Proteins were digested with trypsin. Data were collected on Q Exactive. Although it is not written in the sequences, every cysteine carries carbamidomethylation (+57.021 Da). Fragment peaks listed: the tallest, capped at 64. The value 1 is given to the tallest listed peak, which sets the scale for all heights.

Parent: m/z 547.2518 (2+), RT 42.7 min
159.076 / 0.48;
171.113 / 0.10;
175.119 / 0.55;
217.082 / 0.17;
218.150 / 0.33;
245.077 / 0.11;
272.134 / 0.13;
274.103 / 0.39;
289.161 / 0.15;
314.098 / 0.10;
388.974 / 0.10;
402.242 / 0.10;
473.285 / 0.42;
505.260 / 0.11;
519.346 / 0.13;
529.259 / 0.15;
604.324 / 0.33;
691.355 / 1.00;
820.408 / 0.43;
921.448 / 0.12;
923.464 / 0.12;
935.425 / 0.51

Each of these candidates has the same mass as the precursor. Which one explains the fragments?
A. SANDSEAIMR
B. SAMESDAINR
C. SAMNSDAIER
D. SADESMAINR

Candidate D.

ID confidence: very strong, 99%
Fragment ions:
159.076,b2
175.119,y1
217.082,internal ES
245.077,internal DE
272.134,y2-17
274.103,b3
289.161,y2
402.242,y3
473.285,y4
604.324,y5
691.355,y6
935.425,y8